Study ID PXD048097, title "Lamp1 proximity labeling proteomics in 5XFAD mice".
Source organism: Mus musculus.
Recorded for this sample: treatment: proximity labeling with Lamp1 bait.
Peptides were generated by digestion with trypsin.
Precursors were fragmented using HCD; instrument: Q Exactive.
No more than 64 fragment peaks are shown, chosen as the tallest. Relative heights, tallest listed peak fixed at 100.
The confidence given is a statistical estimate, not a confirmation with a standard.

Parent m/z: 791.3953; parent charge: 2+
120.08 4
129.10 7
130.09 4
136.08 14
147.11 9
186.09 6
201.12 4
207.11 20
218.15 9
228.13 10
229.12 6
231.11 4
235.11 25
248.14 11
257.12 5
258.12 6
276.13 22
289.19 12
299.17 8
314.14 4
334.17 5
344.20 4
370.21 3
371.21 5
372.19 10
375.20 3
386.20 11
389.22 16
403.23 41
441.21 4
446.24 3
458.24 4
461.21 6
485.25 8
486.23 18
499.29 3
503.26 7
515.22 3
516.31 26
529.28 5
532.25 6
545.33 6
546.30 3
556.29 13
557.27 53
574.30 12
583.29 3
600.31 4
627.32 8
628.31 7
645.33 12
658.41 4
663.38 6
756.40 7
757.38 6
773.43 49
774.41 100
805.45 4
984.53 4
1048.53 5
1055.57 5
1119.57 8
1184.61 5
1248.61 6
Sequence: AYVEAN(+0.98)QM(+15.99)LGDLIK (prob. 0.60) / AYVEANQ(+0.98)M(+15.99)LGDLIK (prob. 0.40)
Too few site-determining ions to place the modification firmly.
Observed mass: 1580.776 Da
Peak labels, assuming the first: y7²⁺ (403.23); b2 (235.11); a2 (207.11); immonium Y (136.08); y1 (147.11); y10 (1119.57); y1-H2O (129.10); y11 (1248.61); y5 (545.33); y9 (1048.53); y11-CH4SO (1184.61); b3 (334.17); y10-CH4SO (1055.57); y6 (658.41); y7 (805.45); y1-NH3 (130.09); y9-CH4SO (984.53)